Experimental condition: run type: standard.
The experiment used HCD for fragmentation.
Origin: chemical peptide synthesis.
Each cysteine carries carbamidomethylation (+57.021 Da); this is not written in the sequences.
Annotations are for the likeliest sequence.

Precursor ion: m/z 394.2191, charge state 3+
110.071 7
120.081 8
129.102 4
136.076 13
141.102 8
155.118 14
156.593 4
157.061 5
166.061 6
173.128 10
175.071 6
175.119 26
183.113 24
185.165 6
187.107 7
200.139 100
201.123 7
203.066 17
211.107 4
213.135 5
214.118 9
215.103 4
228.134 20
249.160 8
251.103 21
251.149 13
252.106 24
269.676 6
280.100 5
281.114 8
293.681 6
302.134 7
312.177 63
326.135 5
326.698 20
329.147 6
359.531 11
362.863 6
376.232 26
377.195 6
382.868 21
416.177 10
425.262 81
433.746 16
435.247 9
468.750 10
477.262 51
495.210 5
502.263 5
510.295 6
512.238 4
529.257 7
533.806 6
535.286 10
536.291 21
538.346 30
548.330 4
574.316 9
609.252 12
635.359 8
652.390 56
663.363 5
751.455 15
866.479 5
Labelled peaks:
* 175.119 = y1
* 312.177 = y2
* 156.593 = y2^2
* 425.262 = y3
* 213.135 = y3^2
* 538.346 = y4
* 269.676 = y4^2
* 652.390 = y5
* 326.698 = y5^2
* 751.455 = y6
* 376.232 = y6^2
* 866.479 = y7
* 433.746 = y7^2
* 477.262 = y8^2
* 533.806 = y9^2
* 228.134 = b2
* 529.257 = b5
* 635.359 = y5-NH3
* 468.750 = y8-NH3^2
* 211.107 = b2-NH3
* 512.238 = b5-NH3
* 200.139 = a2
* 173.128 = internal LS-CO
* 175.071 = internal SD-CO
* 183.113 = internal LS-H2O
* 187.107 = internal DV-CO
* 201.123 = internal LS
* 203.066 = internal SD
* 214.118 = internal VN
* 215.103 = internal DV
* 251.149 = internal LH
* 302.134 = internal SDV
* 329.147 = internal DVN
* 416.177 = internal SDVN
* 110.071 = immonium H
ID: NLSDVNILHR, probability 99%
Modifications: none | Elemental formula: C50H85N17O16 | Mass error: -0.5 ppm | Matched intensity: 72% | Backbone bonds with an ion: 9 of 9 | Order not shown by the fragments: none